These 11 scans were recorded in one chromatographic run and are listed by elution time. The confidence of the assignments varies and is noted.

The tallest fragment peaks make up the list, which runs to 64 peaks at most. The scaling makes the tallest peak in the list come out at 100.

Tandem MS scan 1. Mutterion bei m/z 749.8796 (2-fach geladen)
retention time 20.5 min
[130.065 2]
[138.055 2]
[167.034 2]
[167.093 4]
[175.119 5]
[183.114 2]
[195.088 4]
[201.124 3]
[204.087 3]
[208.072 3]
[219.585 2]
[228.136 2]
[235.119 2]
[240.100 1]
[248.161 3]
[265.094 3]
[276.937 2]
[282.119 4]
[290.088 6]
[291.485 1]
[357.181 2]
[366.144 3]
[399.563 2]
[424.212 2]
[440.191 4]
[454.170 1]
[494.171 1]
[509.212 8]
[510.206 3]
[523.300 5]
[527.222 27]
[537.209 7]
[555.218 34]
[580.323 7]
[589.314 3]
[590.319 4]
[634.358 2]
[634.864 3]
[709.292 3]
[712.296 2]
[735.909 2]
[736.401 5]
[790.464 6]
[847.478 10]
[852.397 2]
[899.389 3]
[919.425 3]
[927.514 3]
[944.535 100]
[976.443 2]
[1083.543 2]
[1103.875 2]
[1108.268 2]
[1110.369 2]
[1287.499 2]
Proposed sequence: DGTSGHPGPIGPPGPR, probability 0.90
Molecular formula: C64H99N21O21 | Error: +8.1 ppm | Measured neutral mass: 1497.745 Da
Peak identities: 167.093 is internal GH-CO, 175.119 is y1, 195.088 is internal GH, 235.119 is internal HP, 282.119 is internal SGH, 523.300 is y5, 527.222 is a6, 537.209 is b6-H2O, 555.218 is b6, 580.323 is y6, 709.292 is b8, 790.464 is y8, 847.478 is y9, 919.425 is b10, 927.514 is y10-NH3, 944.535 is y10, 976.443 is b11

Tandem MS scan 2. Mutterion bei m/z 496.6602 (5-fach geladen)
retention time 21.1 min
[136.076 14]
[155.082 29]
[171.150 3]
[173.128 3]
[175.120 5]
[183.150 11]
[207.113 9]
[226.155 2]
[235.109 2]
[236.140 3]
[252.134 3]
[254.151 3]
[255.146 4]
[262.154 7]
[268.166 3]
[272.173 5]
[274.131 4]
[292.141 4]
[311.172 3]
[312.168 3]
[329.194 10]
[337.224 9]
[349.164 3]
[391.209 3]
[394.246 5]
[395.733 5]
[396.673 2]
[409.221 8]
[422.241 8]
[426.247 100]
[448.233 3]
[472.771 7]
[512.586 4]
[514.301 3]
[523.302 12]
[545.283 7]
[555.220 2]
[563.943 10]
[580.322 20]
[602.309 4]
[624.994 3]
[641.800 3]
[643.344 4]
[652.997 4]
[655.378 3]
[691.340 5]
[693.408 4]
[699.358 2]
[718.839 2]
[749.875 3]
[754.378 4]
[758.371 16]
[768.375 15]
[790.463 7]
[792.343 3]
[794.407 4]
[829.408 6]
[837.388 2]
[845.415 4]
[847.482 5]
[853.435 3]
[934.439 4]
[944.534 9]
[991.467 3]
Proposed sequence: GPVGPHGPPGKDGTSGHPGPIGPPGPR, probability 0.99
Molecular formula: C109H167N35O32 | Error: +5.2 ppm | Measured neutral mass: 2478.265 Da
Peak identities: 155.082 is b2, 175.120 is y1, 226.155 is a3, 236.140 is b3-H2O, 252.134 is internal GPP, 254.151 is b3, 255.146 is y2-NH3, 262.154 is y5 2+, 268.166 is internal GPI, 272.173 is y2, 292.141 is internal GPH, 311.172 is b4, 312.168 is y3-NH3, 329.194 is y3, 349.164 is internal GPHG, 391.209 is internal VGPH, 395.733 is y8 2+, 409.221 is y13 3+, 422.241 is internal PGPIG, 426.247 is y4, 472.771 is y10 2+, 512.586 is b17 3+, 523.302 is y5, 545.283 is b6, 563.943 is b19 3+, 580.322 is y6, 602.309 is b7, 652.997 is b22 3+, 693.408 is y7, 699.358 is b8, 749.875 is y16 2+, 768.375 is b17 2+, 790.463 is y8, 845.415 is b19 2+, 847.482 is y9, 853.435 is b10, 944.534 is y10
Likely also present: YADEEIPR (2+, m/z 496.74): 235.109 is b2, 514.301 is y4, 643.344 is y5, 758.371 is y6, 829.408 is y7

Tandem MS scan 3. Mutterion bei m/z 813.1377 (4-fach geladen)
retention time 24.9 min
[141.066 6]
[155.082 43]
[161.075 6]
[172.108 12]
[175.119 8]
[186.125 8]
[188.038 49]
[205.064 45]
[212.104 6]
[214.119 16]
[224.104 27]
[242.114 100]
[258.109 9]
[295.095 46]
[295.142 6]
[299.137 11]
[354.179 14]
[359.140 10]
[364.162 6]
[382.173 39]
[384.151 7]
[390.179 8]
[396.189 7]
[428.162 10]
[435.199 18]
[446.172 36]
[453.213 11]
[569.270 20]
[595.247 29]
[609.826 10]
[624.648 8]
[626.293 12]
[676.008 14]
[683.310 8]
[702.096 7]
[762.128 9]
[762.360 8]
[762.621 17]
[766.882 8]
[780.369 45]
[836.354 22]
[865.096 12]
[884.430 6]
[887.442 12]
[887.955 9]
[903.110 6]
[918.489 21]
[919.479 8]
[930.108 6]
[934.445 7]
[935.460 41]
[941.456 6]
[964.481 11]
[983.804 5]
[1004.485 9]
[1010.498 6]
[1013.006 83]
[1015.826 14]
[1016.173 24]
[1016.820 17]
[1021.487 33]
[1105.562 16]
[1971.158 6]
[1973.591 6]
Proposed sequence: GM(ox)PGSPGGPGNDGKPGPPGSQGESGRPGPPGPSGPR, probability 0.90
Molecular formula: C134H209N45O48S | Error: +6.1 ppm | Measured neutral mass: 3248.522 Da
Peak identities: 141.066 is b2-CH4SO, 175.119 is y1, 205.064 is b2, 212.104 is internal PGG, 224.104 is internal PGS-H2O, 242.114 is internal PGS, 295.142 is b4-CH4SO, 299.137 is internal GSPG, 359.140 is b4, 382.173 is b5-CH4SO, 384.151 is internal PGND, 396.189 is internal PGSPG, 428.162 is b5-H2O, 446.172 is b5, 453.213 is internal PGSPGG, 569.270 is internal PGNDGK, 609.826 is y13 2+, 762.128 is y34 4+, 766.882 is y16 2+, 865.096 is y28 3+, 887.442 is y19 2+, 903.110 is y30 3+, 918.489 is y10, 935.460 is y31 3+, 964.481 is y21 2+, 1004.485 is y22-NH3 2+, 1013.006 is y22 2+, 1015.826 is y34 3+, 1105.562 is y24 2+

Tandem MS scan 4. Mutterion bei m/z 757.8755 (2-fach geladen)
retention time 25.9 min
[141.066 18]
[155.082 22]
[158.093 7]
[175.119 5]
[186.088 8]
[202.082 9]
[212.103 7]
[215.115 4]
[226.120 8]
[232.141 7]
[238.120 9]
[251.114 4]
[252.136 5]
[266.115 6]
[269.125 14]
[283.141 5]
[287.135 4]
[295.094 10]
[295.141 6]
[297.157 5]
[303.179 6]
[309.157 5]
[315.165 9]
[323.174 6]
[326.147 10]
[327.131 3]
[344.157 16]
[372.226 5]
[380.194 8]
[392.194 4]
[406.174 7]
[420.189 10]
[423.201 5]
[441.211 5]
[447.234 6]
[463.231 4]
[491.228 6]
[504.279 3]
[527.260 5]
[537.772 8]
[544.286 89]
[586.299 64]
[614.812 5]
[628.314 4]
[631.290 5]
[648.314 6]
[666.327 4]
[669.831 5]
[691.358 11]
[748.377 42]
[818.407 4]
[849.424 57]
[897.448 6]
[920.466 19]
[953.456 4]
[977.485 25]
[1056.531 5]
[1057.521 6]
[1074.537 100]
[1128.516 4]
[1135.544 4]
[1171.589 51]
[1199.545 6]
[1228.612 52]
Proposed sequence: GTQGPPGATGFPGSAGR, probability 0.99
Molecular formula: C64H99N21O22 | Error: +6.0 ppm | Measured neutral mass: 1513.736 Da
Peak identities: 141.066 is b2-H2O, 155.082 is internal GP, 158.093 is y1-NH3, 175.119 is y1, 186.088 is internal QG, 215.115 is y2-NH3, 226.120 is internal PGA, 232.141 is y2, 252.136 is internal GPP, 269.125 is b3-H2O, 283.141 is internal QGP, 287.135 is b3, 303.179 is y3, 309.157 is internal GPPG, 323.174 is internal PPGA, 326.147 is b4-H2O, 327.131 is b4-NH3, 344.157 is b4, 380.194 is internal QGPP, 423.201 is b5-H2O, 441.211 is b5, 447.234 is y5, 527.260 is y6-NH3, 537.772 is y12 2+, 544.286 is y6, 586.299 is y13 2+, 614.812 is y14 2+, 648.314 is b8-H2O, 666.327 is b8, 669.831 is y15-H2O 2+, 691.358 is y7, 748.377 is y8, 849.424 is y9, 920.466 is y10, 953.456 is b11-H2O, 977.485 is y11, 1056.531 is y12-H2O, 1074.537 is y12, 1171.589 is y13, 1228.612 is y14

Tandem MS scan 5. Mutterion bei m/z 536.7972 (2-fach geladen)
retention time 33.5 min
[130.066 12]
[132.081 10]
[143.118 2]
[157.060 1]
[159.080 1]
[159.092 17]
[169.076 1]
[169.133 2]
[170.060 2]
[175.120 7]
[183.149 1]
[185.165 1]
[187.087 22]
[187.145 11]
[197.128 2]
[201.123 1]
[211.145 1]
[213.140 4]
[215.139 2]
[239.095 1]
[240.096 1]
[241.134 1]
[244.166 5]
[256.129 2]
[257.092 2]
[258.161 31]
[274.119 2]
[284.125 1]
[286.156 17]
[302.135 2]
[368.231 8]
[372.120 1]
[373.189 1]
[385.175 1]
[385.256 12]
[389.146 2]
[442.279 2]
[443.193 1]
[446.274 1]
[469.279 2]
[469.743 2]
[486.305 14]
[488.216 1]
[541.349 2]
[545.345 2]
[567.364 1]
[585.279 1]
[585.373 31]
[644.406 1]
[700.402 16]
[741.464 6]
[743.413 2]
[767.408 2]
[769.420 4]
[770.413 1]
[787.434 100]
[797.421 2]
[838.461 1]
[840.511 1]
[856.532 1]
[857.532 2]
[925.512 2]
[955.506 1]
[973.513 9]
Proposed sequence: VWSDVTPLR, probability 0.99
Molecular formula: C49H77N13O14 | Error: +8.0 ppm | Measured neutral mass: 1071.580 Da
Peak identities: 159.092 is imm W, 175.120 is y1, 183.149 is internal PL-CO, 201.123 is internal VT, 211.145 is internal PL, 258.161 is a2, 274.119 is internal WS, 284.125 is internal SDV-H2O, 286.156 is b2, 302.135 is internal SDV, 368.231 is y3-NH3, 373.189 is b3, 385.256 is y3, 389.146 is internal WSD, 469.279 is y4-NH3, 486.305 is y4, 488.216 is b4, 567.364 is y5-H2O, 585.373 is y5, 700.402 is y6, 769.420 is y7-H2O, 770.413 is y7-NH3, 787.434 is y7, 955.506 is y8-H2O, 973.513 is y8

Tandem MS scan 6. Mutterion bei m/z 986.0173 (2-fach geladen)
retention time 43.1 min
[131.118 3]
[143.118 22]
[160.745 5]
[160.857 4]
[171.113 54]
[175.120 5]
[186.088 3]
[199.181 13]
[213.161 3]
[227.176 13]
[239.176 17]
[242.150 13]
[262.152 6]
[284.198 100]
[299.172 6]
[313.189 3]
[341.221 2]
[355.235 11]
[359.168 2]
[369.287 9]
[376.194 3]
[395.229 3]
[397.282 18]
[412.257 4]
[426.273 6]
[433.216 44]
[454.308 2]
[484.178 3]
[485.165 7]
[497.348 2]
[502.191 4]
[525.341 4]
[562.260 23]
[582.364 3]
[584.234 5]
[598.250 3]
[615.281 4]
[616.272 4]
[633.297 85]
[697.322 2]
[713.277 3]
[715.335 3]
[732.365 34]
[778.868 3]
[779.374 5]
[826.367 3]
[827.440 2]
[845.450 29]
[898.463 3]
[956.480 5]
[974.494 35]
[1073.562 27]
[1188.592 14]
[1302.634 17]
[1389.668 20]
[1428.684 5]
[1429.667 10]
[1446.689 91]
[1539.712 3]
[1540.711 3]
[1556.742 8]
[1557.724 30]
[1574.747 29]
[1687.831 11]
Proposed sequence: AVLLQGSNDVELVAEGNSR, probability 0.99
Molecular formula: C82H139N25O31 | Error: +6.7 ppm | Measured neutral mass: 1970.020 Da
Peak identities: 143.118 is a2, 171.113 is b2, 175.120 is y1, 186.088 is internal QG, 199.181 is internal LL-CO, 213.161 is internal VL, 227.176 is internal LL, 242.150 is internal LQ, 262.152 is y2, 284.198 is b3, 299.172 is internal LQG, 355.235 is internal LLQ, 359.168 is y3-NH3, 369.287 is a4, 376.194 is y3, 397.282 is b4, 412.257 is internal LLQG, 433.216 is y4, 497.348 is a5, 525.341 is b5, 562.260 is y5, 582.364 is b6, 615.281 is y6-H2O, 616.272 is y6-NH3, 633.297 is y6, 715.335 is y7-NH3, 732.365 is y7, 778.868 is y15-H2O 2+, 779.374 is y15-H2O 2+ isotope, 827.440 is y8-H2O, 845.450 is y8, 898.463 is b9, 956.480 is y9-H2O, 974.494 is y9, 1073.562 is y10, 1188.592 is y11, 1302.634 is y12, 1389.668 is y13, 1428.684 is y14-H2O, 1429.667 is y14-NH3, 1446.689 is y14, 1556.742 is y15-H2O, 1557.724 is y15-NH3, 1574.747 is y15, 1687.831 is y16

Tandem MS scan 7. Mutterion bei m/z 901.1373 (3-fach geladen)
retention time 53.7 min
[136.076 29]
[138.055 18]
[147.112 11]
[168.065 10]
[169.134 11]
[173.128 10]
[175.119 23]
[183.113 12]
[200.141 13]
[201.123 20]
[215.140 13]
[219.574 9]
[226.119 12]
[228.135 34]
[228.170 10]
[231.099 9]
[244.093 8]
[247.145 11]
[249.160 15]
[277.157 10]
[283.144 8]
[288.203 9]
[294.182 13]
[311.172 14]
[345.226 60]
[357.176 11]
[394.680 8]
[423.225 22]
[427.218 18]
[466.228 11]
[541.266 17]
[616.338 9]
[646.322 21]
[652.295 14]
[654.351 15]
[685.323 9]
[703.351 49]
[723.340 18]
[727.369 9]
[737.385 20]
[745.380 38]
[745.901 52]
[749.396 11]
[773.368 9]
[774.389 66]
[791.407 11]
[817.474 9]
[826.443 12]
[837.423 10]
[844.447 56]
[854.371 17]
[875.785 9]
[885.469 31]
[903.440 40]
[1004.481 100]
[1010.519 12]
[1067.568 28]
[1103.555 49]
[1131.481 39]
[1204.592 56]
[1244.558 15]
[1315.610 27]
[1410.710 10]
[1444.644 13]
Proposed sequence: VKASTEEVPSLENLTVTEAGWDGLR, probability 0.90
Molecular formula: C117H189N31O42 | Error: +10.9 ppm | Measured neutral mass: 2700.390 Da
Peak identities: 173.128 is internal SL-CO, 175.119 is y1, 183.113 is internal SL-H2O, 200.141 is internal KA, 201.123 is internal SL, 215.140 is internal LT, 228.135 is internal NL, 228.170 is b2, 231.099 is internal TE, 244.093 is internal EN, 288.203 is y2, 345.226 is y3, 357.176 is internal LEN, 427.218 is internal PSLE, 541.266 is internal PSLEN, 616.338 is b6, 646.322 is y5, 703.351 is y6, 727.369 is b7-H2O, 745.380 is b7, 749.396 is b14 2+, 774.389 is y7, 791.407 is b15-NH3 2+, 826.443 is b8-H2O, 837.423 is y15 2+, 844.447 is b8, 903.440 is y8, 1004.481 is y9, 1010.519 is b10-H2O, 1103.555 is y10, 1204.592 is y11

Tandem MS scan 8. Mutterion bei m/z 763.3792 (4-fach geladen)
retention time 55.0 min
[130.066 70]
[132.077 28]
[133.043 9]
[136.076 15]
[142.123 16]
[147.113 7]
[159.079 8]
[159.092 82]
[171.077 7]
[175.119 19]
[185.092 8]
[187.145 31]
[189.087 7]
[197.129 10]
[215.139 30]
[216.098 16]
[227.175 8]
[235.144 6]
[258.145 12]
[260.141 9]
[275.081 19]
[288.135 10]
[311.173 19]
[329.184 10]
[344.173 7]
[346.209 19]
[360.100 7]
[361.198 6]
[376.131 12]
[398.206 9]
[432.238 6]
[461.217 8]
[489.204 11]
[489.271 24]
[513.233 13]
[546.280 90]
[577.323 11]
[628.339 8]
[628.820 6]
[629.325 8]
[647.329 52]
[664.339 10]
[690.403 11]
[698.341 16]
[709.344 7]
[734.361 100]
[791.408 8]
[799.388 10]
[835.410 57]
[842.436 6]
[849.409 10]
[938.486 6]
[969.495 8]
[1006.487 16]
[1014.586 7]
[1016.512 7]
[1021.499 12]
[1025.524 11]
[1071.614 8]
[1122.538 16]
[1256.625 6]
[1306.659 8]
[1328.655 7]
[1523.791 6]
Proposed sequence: ITNC(cam)PSVNDGIWHHIAITWTSTGGAWR, probability 0.99
Molecular formula: C136H200N40O39S | Error: +8.5 ppm | Measured neutral mass: 3049.488 Da
Peak identities: 133.043 is imm C(cam), 159.092 is imm W, 171.077 is internal TS-H2O, 175.119 is y1, 185.092 is internal PS, 187.145 is a2, 189.087 is internal TS, 197.129 is b2-H2O, 215.139 is b2, 216.098 is internal TN, 260.141 is internal TW-CO, 275.081 is internal NC(cam), 288.135 is internal TW, 311.173 is b3-H2O, 329.184 is b3, 344.173 is y2-NH3, 361.198 is y2, 376.131 is internal TNC(cam), 398.206 is internal PSVN, 432.238 is y3, 513.233 is internal PSVND, 546.280 is y5, 629.325 is y6-H2O, 647.329 is y6, 734.361 is y7, 835.410 is y8, 1006.487 is b18-H2O 2+, 1016.512 is y18-H2O 2+, 1021.499 is y9, 1025.524 is y18 2+, 1122.538 is y10, 1306.659 is y12

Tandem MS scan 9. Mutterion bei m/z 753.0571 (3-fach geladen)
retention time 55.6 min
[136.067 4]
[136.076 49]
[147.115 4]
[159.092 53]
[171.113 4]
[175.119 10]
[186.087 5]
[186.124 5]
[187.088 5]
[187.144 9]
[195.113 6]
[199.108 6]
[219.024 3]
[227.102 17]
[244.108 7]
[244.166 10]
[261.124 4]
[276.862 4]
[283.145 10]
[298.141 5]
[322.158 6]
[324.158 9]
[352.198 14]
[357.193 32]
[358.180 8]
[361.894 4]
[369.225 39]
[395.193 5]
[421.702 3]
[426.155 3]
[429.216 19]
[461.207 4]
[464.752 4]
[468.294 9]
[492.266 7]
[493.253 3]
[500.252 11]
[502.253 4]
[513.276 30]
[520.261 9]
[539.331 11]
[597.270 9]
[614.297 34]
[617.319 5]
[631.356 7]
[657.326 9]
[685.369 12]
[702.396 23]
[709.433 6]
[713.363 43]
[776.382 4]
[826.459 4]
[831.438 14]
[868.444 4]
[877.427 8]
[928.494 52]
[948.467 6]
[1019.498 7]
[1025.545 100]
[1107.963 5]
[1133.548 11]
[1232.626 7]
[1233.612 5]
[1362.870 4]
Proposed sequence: LGWYPPYAANVPPEAYVPPR, probability 0.99
Molecular formula: C110H153N25O27 | Error: +5.6 ppm | Measured neutral mass: 2256.149 Da
Peak identities: 136.076 is imm Y, 159.092 is imm W, 171.113 is b2, 175.119 is y1, 186.087 is internal AN, 195.113 is internal PP, 199.108 is internal PE-CO, 227.102 is internal PE, 244.108 is internal GW, 261.124 is internal YP, 298.141 is internal PEA, 324.158 is internal PPE, 352.198 is y3-NH3, 357.193 is b3, 358.180 is internal YPP, 369.225 is y3, 395.193 is internal PPEA, 429.216 is internal PPYA, 461.207 is internal PEAY, 464.752 is y8 2+, 468.294 is y4, 492.266 is a4, 500.252 is internal PPYAA, 502.253 is b4-H2O, 513.276 is y9 2+, 520.261 is b4, 614.297 is internal PPYAAN, 617.319 is b5, 631.356 is y5, 657.326 is internal PPEAYV, 685.369 is y6-NH3, 702.396 is y6, 831.438 is y7, 877.427 is b7, 928.494 is y8, 948.467 is b8, 1019.498 is b9, 1025.545 is y9, 1133.548 is b10, 1232.626 is b11

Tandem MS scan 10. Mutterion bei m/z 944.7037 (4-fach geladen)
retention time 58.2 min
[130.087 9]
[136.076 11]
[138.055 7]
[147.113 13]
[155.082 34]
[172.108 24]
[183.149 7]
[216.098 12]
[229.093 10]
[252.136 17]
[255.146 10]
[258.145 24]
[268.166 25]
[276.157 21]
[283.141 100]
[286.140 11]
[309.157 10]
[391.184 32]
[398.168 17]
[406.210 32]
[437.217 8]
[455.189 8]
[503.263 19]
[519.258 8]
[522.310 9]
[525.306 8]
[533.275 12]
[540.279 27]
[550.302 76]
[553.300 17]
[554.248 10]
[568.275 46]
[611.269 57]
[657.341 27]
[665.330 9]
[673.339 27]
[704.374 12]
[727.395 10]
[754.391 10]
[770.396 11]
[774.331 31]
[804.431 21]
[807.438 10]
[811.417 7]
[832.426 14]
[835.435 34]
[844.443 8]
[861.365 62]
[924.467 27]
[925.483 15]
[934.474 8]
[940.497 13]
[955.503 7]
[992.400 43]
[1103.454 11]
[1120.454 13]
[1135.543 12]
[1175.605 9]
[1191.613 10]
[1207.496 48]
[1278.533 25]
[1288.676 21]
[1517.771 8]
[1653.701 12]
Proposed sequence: DGIPGQPGLP(ox)GPPGPPGPPGPPGLGGNFASQMSYGYDEK, probability 0.25; DGIPGQPGLPGPP(ox)GPPGPPGPPGLGGNFASQMSYGYDEK, probability 0.20; DGIPGQPGLPGPPGPP(ox)GPPGPPGLGGNFASQMSYGYDEK, probability 0.15; DGIPGQPGLPGPPGPPGPP(ox)GPPGLGGNFASQMSYGYDEK, probability 0.10
Measured neutral mass: 3774.786 Da
Peak identities (first sequence): 130.087 is y1-NH3, 136.076 is imm Y, 147.113 is y1, 155.082 is internal PG, 216.098 is internal SQ, 229.093 is internal GGN, 252.136 is internal GPP, 258.145 is a3, 268.166 is internal GIP, 276.157 is y2, 283.141 is internal PGQ, 286.140 is b3, 309.157 is internal GPPG, 391.184 is y3, 406.210 is internal PGPPG, 437.217 is internal PGQPG, 503.263 is internal PPGPPG, 519.258 is internal P(ox)GPPGP, 540.279 is a6, 550.302 is internal PGQPGL, 554.248 is y4, 568.275 is b6, 611.269 is y5, 665.330 is b7, 774.331 is y6, 807.438 is a9, 835.435 is b9, 861.365 is y7, 992.400 is y8, 1120.454 is y9, 1207.496 is y10, 1278.533 is y11, 1653.701 is y15

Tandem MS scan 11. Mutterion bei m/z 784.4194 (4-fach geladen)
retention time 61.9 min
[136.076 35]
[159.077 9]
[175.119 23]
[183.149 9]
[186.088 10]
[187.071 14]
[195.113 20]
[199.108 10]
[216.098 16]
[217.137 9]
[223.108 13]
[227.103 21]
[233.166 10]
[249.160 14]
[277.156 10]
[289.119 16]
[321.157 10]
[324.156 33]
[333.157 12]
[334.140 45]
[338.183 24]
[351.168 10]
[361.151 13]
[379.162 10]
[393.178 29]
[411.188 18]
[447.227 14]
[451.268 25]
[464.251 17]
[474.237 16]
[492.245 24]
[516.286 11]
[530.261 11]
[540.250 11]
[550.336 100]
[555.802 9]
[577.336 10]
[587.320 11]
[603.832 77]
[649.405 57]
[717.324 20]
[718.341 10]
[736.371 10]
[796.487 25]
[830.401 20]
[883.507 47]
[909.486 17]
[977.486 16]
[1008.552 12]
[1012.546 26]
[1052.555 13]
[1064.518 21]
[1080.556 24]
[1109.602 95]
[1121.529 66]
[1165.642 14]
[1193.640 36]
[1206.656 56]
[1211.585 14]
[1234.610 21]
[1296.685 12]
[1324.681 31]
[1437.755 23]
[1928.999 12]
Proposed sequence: GASYLLMGQVEENRGPILPPESFVVLYR, probability 0.99
Molecular formula: C143H224N36O41S | Error: +6.8 ppm | Measured neutral mass: 3133.648 Da
Peak identities: 136.076 is imm Y, 159.077 is internal AS, 175.119 is y1, 186.088 is internal GQ, 195.113 is internal PP, 199.108 is internal PE-CO, 216.098 is b3, 227.103 is internal PE, 249.160 is internal YL-CO, 277.156 is internal YL, 321.157 is y2-NH3, 324.156 is internal PPE, 338.183 is y2, 351.168 is a4, 361.151 is b4-H2O, 379.162 is b4, 411.188 is internal PPES, 451.268 is y3, 464.251 is a5, 474.237 is b5-H2O, 492.245 is b5, 550.336 is y4, 587.320 is b6-H2O, 603.832 is y10 2+, 649.405 is y5, 736.371 is b7, 883.507 is y7, 1012.546 is y8, 1109.602 is y9, 1206.656 is y10, 1234.610 is b23-H2O 2+, 1928.999 is b18
Likely also present: DAFLGSFLYEYSR (2+, m/z 784.38): 187.071 is b2, 334.140 is b3, 447.227 is b4, 717.324 is y5, 830.401 is y6, 1121.529 is y9

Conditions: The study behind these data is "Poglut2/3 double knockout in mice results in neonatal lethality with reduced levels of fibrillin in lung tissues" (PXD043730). Species of origin: Mus musculus. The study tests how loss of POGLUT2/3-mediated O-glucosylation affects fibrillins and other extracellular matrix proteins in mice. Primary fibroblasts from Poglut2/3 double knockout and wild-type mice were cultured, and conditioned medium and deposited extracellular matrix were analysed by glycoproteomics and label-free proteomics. Enzymatic digestion was performed using trypsin. Acquisition details: instrument Q Exactive, fragmentation HCD.